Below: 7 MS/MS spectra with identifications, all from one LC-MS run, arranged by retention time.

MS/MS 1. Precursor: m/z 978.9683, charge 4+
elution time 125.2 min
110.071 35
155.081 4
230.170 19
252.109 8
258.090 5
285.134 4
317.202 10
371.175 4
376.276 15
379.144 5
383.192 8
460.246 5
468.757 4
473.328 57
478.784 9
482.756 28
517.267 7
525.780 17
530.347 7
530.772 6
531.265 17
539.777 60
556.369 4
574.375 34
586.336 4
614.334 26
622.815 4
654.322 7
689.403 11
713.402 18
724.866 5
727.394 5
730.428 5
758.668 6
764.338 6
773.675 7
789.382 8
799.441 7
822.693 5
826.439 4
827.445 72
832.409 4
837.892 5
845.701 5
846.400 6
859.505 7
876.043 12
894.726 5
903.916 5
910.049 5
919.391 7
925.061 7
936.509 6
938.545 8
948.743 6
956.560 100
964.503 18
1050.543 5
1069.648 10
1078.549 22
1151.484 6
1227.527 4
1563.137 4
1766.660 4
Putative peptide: (+229.16)-SPAEVNHNPC(+57.02)LENN(+0.98)GGC(+57.02)THFC(+57.02)FALPGLDTPK(+229.16) - high, 95%
Peak identities:
110.071 35 = immonium H
155.081 4 = int. PG
230.170 19 = whole tag
252.109 8 = int. NH
258.090 5 = int. PC(+57.02)
285.134 4 = int. HF
317.202 10 = b1+
371.175 4 = int. PC(+57.02)L
376.276 15 = y1+
379.144 5 = int. C(+57.02)FA
383.192 8 = int. PGLD
460.246 5 = unassigned
468.757 4 = unassigned
473.328 57 = y2+
478.784 9 = y7++
482.756 28 = b7++
517.267 7 = unassigned
525.780 17 = unassigned
530.347 7 = unassigned
530.772 6 = b8-H2O++
531.265 17 = b8-NH3++
539.777 60 = b8++
556.369 4 = y3-H2O+
574.375 34 = y3+
586.336 4 = a4+
614.334 26 = b4+
622.815 4 = unassigned
654.322 7 = unassigned
689.403 11 = y4+
713.402 18 = b5+
724.866 5 = b11++
727.394 5 = unassigned
730.428 5 = unassigned
758.668 6 = unassigned
764.338 6 = unassigned
773.675 7 = b19+++
789.382 8 = b12++
799.441 7 = unassigned
822.693 5 = b20+++
826.439 4 = unassigned
827.445 72 = b6+
832.409 4 = unassigned
837.892 5 = b13-NH3++
845.701 5 = unassigned
846.400 6 = b13++
859.505 7 = y6+
876.043 12 = b21+++
894.726 5 = unassigned
903.916 5 = b14++
910.049 5 = unassigned
919.391 7 = unassigned
925.061 7 = b22+++
936.509 6 = a7+
938.545 8 = y7-H2O+
948.743 6 = b23+++
956.560 100 = y7+
964.503 18 = b7+
1050.543 5 = unassigned
1069.648 10 = y8+
1078.549 22 = b8+
1151.484 6 = b19-NH3++
1227.527 4 = unassigned
1563.137 4 = unassigned
1766.660 4 = unassigned

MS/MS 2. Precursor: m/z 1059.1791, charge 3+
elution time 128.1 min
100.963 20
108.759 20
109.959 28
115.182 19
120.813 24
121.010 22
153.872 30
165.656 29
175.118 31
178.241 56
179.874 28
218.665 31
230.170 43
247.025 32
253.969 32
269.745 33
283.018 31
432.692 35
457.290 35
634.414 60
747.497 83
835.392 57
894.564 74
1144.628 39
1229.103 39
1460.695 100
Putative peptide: (+229.16)-KYLLFC(+57.02)MENSAEPEQSLAC(+57.02)QC(+57.02)LVR - high, 85% / K(+229.16)YLLFC(+57.02)MENSAEPEQSLAC(+57.02)QC(+57.02)LVR - very low, 5%
Peak identities for the leading candidate:
100.963 20 = unassigned
108.759 20 = unassigned
109.959 28 = unassigned
115.182 19 = unassigned
120.813 24 = unassigned
121.010 22 = unassigned
153.872 30 = unassigned
165.656 29 = unassigned
175.118 31 = y1+
178.241 56 = unassigned
179.874 28 = unassigned
218.665 31 = unassigned
230.170 43 = whole tag
247.025 32 = unassigned
253.969 32 = unassigned
269.745 33 = unassigned
283.018 31 = unassigned
432.692 35 = unassigned
457.290 35 = unassigned
634.414 60 = b3+
747.497 83 = b4+
835.392 57 = y6+
894.564 74 = b5+
1144.628 39 = unassigned
1229.103 39 = unassigned
1460.695 100 = y12+

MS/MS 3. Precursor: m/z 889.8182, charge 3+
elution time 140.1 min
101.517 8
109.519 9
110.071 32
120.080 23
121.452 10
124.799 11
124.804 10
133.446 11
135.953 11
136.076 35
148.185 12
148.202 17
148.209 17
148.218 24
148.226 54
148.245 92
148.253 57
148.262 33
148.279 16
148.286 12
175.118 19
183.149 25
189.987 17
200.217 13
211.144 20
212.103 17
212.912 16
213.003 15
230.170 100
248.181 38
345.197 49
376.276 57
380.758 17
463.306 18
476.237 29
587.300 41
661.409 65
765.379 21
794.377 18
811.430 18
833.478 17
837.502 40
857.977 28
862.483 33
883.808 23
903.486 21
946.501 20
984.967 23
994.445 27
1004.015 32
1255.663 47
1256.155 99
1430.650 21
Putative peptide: (+229.16)-DMAAFNDRPIIFALSNPTSK(+229.16) at M+1 - high, 90%
Peak identities:
101.517 8 = unassigned
109.519 9 = unassigned
110.071 32 = unassigned
120.080 23 = immonium F
121.452 10 = unassigned
124.799 11 = unassigned
124.804 10 = unassigned
133.446 11 = unassigned
135.953 11 = unassigned
136.076 35 = unassigned
148.185 12 = unassigned
148.202 17 = unassigned
148.209 17 = unassigned
148.218 24 = unassigned
148.226 54 = unassigned
148.245 92 = unassigned
148.253 57 = unassigned
148.262 33 = unassigned
148.279 16 = unassigned
148.286 12 = unassigned
175.118 19 = unassigned
183.149 25 = unassigned
189.987 17 = unassigned
200.217 13 = unassigned
211.144 20 = unassigned
212.103 17 = unassigned
212.912 16 = unassigned
213.003 15 = unassigned
230.170 100 = whole tag
248.181 38 = unassigned
345.197 49 = b1+
376.276 57 = y1+
380.758 17 = unassigned
463.306 18 = y2+
476.237 29 = b2+
587.300 41 = unassigned
661.409 65 = y4+
765.379 21 = b5+
794.377 18 = unassigned
811.430 18 = unassigned
833.478 17 = unassigned
837.502 40 = unassigned
857.977 28 = unassigned
862.483 33 = y6+
883.808 23 = precursor-NH3+++
903.486 21 = unassigned
946.501 20 = b15++
984.967 23 = unassigned
994.445 27 = b7+
1004.015 32 = unassigned
1255.663 47 = unassigned
1256.155 99 = unassigned
1430.650 21 = unassigned

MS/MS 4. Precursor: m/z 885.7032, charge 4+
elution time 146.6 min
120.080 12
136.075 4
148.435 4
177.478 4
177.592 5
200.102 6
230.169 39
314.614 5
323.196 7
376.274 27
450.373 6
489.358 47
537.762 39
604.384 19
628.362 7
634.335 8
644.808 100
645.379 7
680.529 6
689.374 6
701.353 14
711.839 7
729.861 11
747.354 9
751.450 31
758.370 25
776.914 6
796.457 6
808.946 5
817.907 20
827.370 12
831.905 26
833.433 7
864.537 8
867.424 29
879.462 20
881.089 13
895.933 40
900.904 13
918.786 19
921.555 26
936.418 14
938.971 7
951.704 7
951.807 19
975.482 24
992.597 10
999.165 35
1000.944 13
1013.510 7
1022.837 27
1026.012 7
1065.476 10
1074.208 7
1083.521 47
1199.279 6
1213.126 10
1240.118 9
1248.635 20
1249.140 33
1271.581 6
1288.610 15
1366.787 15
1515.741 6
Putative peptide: (+229.16)-C(+57.02)C(+57.02)AAEDK(+229.16)EAC(+57.02)FAEEGPK(+229.16)LVAAAQAALA at M+1 - very high, 98%
Peak identities:
120.080 12 = immonium F
136.075 4 = unassigned
148.435 4 = unassigned
177.478 4 = unassigned
177.592 5 = unassigned
200.102 6 = unassigned
230.169 39 = whole tag
314.614 5 = unassigned
323.196 7 = unassigned
376.274 27 = unassigned
450.373 6 = unassigned
489.358 47 = unassigned
537.762 39 = unassigned
604.384 19 = unassigned
628.362 7 = unassigned
634.335 8 = unassigned
644.808 100 = unassigned
645.379 7 = unassigned
680.529 6 = unassigned
689.374 6 = unassigned
701.353 14 = unassigned
711.839 7 = b8++
729.861 11 = unassigned
747.354 9 = b9++
751.450 31 = unassigned
758.370 25 = unassigned
776.914 6 = unassigned
796.457 6 = unassigned
808.946 5 = unassigned
817.907 20 = unassigned
827.370 12 = b10++
831.905 26 = unassigned
833.433 7 = unassigned
864.537 8 = unassigned
867.424 29 = unassigned
879.462 20 = unassigned
881.089 13 = b17+++
895.933 40 = unassigned
900.904 13 = b11++
918.786 19 = b18+++
921.555 26 = unassigned
936.418 14 = b12++
938.971 7 = unassigned
951.704 7 = unassigned
951.807 19 = b19+++
975.482 24 = b20+++
992.597 10 = unassigned
999.165 35 = b21+++
1000.944 13 = b13++
1013.510 7 = unassigned
1022.837 27 = b22+++
1026.012 7 = unassigned
1065.476 10 = b14++
1074.208 7 = unassigned
1083.521 47 = unassigned
1199.279 6 = unassigned
1213.126 10 = unassigned
1240.118 9 = unassigned
1248.635 20 = unassigned
1249.140 33 = unassigned
1271.581 6 = unassigned
1288.610 15 = unassigned
1366.787 15 = unassigned
1515.741 6 = unassigned

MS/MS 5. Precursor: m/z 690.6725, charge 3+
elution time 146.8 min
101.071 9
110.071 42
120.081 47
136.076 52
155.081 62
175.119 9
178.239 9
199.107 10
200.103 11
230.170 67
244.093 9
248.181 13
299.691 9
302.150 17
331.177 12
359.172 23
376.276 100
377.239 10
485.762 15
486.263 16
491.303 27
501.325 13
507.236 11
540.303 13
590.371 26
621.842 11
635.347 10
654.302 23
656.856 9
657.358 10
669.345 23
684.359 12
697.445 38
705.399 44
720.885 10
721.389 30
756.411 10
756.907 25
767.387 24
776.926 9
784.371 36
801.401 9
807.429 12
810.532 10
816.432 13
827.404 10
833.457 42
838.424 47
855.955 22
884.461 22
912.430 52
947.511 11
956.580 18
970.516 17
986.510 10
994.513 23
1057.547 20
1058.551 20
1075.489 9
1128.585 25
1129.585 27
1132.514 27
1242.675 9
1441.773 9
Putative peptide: (+229.16)-FYEDQYGVALFNSMR at M+1 - very high, 99%
Peak identities:
101.071 9 = immonium Q
110.071 42 = unassigned
120.081 47 = immonium F
136.076 52 = immonium Y
155.081 62 = unassigned
175.119 9 = y1+
178.239 9 = unassigned
199.107 10 = unassigned
200.103 11 = unassigned
230.170 67 = whole tag
244.093 9 = unassigned
248.181 13 = unassigned
299.691 9 = unassigned
302.150 17 = unassigned
331.177 12 = unassigned
359.172 23 = unassigned
376.276 100 = unassigned
377.239 10 = b1+
485.762 15 = unassigned
486.263 16 = unassigned
491.303 27 = unassigned
501.325 13 = unassigned
507.236 11 = y4+
540.303 13 = b2+
590.371 26 = unassigned
621.842 11 = unassigned
635.347 10 = unassigned
654.302 23 = y5+
656.856 9 = unassigned
657.358 10 = unassigned
669.345 23 = b3+
684.359 12 = unassigned
697.445 38 = unassigned
705.399 44 = unassigned
720.885 10 = unassigned
721.389 30 = unassigned
756.411 10 = unassigned
756.907 25 = unassigned
767.387 24 = y6+
776.926 9 = unassigned
784.371 36 = b4+
801.401 9 = unassigned
807.429 12 = unassigned
810.532 10 = unassigned
816.432 13 = unassigned
827.404 10 = unassigned
833.457 42 = unassigned
838.424 47 = y7+
855.955 22 = unassigned
884.461 22 = unassigned
912.430 52 = b5+
947.511 11 = unassigned
956.580 18 = unassigned
970.516 17 = unassigned
986.510 10 = unassigned
994.513 23 = y9+
1057.547 20 = unassigned
1058.551 20 = unassigned
1075.489 9 = b6+
1128.585 25 = unassigned
1129.585 27 = unassigned
1132.514 27 = b7+
1242.675 9 = unassigned
1441.773 9 = unassigned

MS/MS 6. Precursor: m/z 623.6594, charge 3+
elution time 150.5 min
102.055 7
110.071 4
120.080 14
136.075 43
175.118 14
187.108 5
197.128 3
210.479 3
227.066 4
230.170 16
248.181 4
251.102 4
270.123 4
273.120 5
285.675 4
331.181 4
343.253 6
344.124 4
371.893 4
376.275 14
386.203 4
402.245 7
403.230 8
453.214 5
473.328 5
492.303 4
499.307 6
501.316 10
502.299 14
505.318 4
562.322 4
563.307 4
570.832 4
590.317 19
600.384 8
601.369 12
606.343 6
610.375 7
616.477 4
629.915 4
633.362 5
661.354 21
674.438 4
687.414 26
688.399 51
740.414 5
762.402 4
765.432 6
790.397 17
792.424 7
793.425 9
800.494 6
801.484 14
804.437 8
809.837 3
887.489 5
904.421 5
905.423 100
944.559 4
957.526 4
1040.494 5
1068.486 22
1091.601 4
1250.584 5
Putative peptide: (+229.16)-LSC(+57.02)AEDYLSVVLN(+0.98)R - very high, 99%
Peak identities:
102.055 7 = immonium E
110.071 4 = unassigned
120.080 14 = unassigned
136.075 43 = immonium Y
175.118 14 = y1+
187.108 5 = int. SV
197.128 3 = unassigned
210.479 3 = unassigned
227.066 4 = unassigned
230.170 16 = whole tag
248.181 4 = unassigned
251.102 4 = unassigned
270.123 4 = unassigned
273.120 5 = y2-NH3+
285.675 4 = unassigned
331.181 4 = unassigned
343.253 6 = b1+
344.124 4 = unassigned
371.893 4 = unassigned
376.275 14 = unassigned
386.203 4 = y3-NH3+
402.245 7 = unassigned
403.230 8 = y3+
453.214 5 = unassigned
473.328 5 = unassigned
492.303 4 = unassigned
499.307 6 = unassigned
501.316 10 = unassigned
502.299 14 = y4+
505.318 4 = unassigned
562.322 4 = a3+
563.307 4 = unassigned
570.832 4 = unassigned
590.317 19 = b3+
600.384 8 = unassigned
601.369 12 = y5+
606.343 6 = unassigned
610.375 7 = unassigned
616.477 4 = unassigned
629.915 4 = unassigned
633.362 5 = a4+
661.354 21 = b4+
674.438 4 = unassigned
687.414 26 = unassigned
688.399 51 = y6+
740.414 5 = unassigned
762.402 4 = a5+
765.432 6 = unassigned
790.397 17 = b5+
792.424 7 = unassigned
793.425 9 = unassigned
800.494 6 = unassigned
801.484 14 = y7+
804.437 8 = unassigned
809.837 3 = unassigned
887.489 5 = unassigned
904.421 5 = unassigned
905.423 100 = b6+
944.559 4 = unassigned
957.526 4 = unassigned
1040.494 5 = a7+
1068.486 22 = b7+
1091.601 4 = unassigned
1250.584 5 = b9-H2O+

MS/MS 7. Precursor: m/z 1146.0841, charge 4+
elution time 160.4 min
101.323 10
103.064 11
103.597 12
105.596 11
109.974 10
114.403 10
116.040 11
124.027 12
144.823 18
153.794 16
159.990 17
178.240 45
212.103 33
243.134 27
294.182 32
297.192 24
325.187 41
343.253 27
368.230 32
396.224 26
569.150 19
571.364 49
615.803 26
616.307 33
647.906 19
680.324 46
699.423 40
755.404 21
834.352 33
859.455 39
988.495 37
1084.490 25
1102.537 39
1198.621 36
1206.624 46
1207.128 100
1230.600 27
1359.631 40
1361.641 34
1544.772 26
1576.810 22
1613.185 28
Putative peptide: (+229.16)-LLDQC(+57.02)ENQELEAPGGIATPPVYGQLLALYLLHNDMNNAR at M+1 - high, 90%
Peak identities:
101.323 10 = unassigned
103.064 11 = unassigned
103.597 12 = unassigned
105.596 11 = unassigned
109.974 10 = unassigned
114.403 10 = unassigned
116.040 11 = unassigned
124.027 12 = unassigned
144.823 18 = unassigned
153.794 16 = unassigned
159.990 17 = unassigned
178.240 45 = unassigned
212.103 33 = int. PGG
243.134 27 = unassigned
294.182 32 = int. PPV
297.192 24 = unassigned
325.187 41 = int. PGGI
343.253 27 = b1+
368.230 32 = unassigned
396.224 26 = int. PGGIA
569.150 19 = unassigned
571.364 49 = b3+
615.803 26 = unassigned
616.307 33 = unassigned
647.906 19 = unassigned
680.324 46 = unassigned
699.423 40 = b4+
755.404 21 = unassigned
834.352 33 = y7+
859.455 39 = b5+
988.495 37 = b6+
1084.490 25 = y9+
1102.537 39 = b7+
1198.621 36 = unassigned
1206.624 46 = y21++
1207.128 100 = y21++ isotope
1230.600 27 = b8+
1359.631 40 = b9+
1361.641 34 = unassigned
1544.772 26 = y13+
1576.810 22 = unassigned
1613.185 28 = unassigned

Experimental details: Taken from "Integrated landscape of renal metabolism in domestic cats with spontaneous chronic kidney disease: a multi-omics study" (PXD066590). In terms of species, the sample is from Felis catus. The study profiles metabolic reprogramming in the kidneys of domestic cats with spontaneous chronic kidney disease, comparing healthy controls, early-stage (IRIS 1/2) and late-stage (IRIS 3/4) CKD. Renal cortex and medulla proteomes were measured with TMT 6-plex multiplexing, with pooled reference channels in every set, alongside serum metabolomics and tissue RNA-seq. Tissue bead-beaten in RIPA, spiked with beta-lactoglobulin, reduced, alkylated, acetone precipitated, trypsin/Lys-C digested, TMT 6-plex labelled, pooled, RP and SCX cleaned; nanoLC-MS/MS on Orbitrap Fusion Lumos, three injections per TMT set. The sample: material: kidney medulla. Proteins were cut into peptides with trypsin. Data were collected on Orbitrap Fusion Lumos.